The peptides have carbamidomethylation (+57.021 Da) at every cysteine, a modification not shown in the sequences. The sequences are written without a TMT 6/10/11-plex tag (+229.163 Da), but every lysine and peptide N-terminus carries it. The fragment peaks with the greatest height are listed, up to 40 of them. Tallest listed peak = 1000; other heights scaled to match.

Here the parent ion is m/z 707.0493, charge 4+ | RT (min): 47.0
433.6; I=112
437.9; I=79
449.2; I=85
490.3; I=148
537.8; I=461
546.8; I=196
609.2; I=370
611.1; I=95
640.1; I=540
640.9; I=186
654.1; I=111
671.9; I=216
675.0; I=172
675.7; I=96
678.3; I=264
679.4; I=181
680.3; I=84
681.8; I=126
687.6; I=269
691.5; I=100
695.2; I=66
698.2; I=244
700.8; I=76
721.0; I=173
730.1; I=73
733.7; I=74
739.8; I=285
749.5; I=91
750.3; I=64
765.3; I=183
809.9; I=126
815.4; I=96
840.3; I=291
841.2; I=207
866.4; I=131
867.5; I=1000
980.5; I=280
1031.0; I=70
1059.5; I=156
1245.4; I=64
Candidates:
* VLCACNGHSETCDPETGVCNCR: 90%
Modifications: only the fixed ones
Chemical formula: C106[13C]4H178N35[15N]O41S5
Theoretical neutral mass: 2824.1658 Da
Error: +0.8 ppm
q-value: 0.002
Matched peaks: 433.6: y_7++, 449.2: y_3+, 546.8: y_9++, 609.2: y_4+, 721.0: b_11-H2O++, 730.1: b_11++, 765.3: y_6+, 809.9: b_12++, 815.4: b_5-H2O+, 866.4: y_7+, 867.5: b_13++, 980.5: b_15++, 1031.0: b_16++, 1059.5: b_17++

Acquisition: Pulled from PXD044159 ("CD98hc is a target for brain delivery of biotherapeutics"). Species of origin: Homo sapiens. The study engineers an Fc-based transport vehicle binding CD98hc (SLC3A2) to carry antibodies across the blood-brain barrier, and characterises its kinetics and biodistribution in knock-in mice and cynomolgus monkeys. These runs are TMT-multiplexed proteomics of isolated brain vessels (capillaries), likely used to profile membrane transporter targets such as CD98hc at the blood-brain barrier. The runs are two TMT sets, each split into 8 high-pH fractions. Proteins were subjected to digestion with trypsin. Setup: Orbitrap Fusion, CID. Fragment masses are of low resolution, good to about 0.5 m/z.